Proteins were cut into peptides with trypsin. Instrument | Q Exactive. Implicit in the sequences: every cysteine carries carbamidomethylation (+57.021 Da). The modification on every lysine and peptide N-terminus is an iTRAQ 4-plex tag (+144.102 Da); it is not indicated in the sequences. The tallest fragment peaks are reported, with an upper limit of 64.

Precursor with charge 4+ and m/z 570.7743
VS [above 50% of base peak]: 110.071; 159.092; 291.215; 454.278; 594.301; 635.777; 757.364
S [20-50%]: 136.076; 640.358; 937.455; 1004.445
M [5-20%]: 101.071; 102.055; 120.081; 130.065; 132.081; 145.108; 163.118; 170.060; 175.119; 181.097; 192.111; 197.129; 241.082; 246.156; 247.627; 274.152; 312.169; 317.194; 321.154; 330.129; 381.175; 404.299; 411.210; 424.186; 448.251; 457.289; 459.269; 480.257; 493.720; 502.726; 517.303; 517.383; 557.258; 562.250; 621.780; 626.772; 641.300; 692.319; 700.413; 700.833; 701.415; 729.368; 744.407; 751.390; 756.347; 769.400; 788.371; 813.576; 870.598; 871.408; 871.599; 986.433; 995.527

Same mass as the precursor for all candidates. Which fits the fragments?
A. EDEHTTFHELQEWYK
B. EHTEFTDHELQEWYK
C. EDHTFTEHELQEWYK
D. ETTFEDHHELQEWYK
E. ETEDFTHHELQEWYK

Candidate B.

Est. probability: 0.99
Peak assignments:
mz,ion
291.22,y1
454.28,y2
640.36,y3
769.40,y4
274.15,b1
411.21,b2
641.30,b4
321.15,b4(2+)
788.37,b5
1004.45,b7
502.73,b7(2+)
381.18,b8(3+)
635.78,b9(2+)
424.19,b9(3+)
692.32,b10(2+)
756.35,b11(2+)
312.17,y3-NH3(2+)
751.39,y4-H2O
247.63,b3-H2O(2+)
871.41,b6-H2O
986.43,b7-H2O
493.72,b7-H2O(2+)
562.25,b8-H2O(2+)
626.77,b9-H2O(2+)
246.16,a1
101.07,Q immonium
102.06,E immonium
110.07,H immonium
120.08,F immonium
136.08,Y immonium
159.09,W immonium
145.11,whole tag